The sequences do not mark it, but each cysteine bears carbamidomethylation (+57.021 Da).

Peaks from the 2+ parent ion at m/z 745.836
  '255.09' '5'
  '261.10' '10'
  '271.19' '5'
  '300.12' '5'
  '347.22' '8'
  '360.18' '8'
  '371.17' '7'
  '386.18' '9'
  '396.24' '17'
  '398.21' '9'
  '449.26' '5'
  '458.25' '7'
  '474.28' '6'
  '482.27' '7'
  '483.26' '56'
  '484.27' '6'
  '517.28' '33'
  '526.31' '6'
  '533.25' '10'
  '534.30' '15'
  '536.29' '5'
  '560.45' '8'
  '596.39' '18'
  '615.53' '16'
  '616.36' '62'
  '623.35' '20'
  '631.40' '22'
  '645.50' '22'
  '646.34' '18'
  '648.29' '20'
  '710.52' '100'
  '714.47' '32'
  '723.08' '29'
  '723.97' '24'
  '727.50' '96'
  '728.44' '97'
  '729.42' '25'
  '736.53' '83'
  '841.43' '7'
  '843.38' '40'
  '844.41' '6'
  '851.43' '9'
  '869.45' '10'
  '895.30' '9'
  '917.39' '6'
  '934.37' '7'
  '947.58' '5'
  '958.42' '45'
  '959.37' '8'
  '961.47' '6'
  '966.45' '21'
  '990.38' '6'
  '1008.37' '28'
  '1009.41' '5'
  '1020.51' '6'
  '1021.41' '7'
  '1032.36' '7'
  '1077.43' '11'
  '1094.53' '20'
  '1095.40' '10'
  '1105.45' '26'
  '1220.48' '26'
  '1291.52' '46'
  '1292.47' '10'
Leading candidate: AQADFDSCISSQR[+6.0201], near certain
PTMs: a heavy SILAC label on R13
Chemical formula: C53[13C]6H93N19O24S
Bond coverage: 9 of 12
Protein: Protein PRRC2B (PRRC2B, Q5JSZ5)
Protein positions: 812-824
Protein's organism: Homo sapiens
Annotation: 271.19 is b3 | 386.18 is b4 | 396.24 is y3 | 483.26 is y4 | 484.27 is y4 isotope | 533.25 is b5 | 596.39 is y5 | 648.29 is b6 | 710.52 is y12^2 | 736.53 is precursor-H2O^2 | 843.38 is y7 | 844.41 is y7 isotope | 895.30 is b8 | 958.42 is y8 | 959.37 is y8 isotope | 990.38 is b9-H2O | 1008.37 is b9 | 1009.41 is b9 isotope | 1077.43 is b10-H2O | 1105.45 is y9 | 1220.48 is y10 | 1291.52 is y11

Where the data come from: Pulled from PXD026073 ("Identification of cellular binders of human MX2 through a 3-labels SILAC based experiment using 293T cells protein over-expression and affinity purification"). The sample under study is from Homo sapiens. Experimental condition: strain: 293T; material: cell lysate; extract: streptavidin affinity purification. The enzyme used for digestion was trypsin. MS/MS acquired on LTQ Orbitrap Velos. Fragment masses are of low resolution, good to about 0.5 m/z.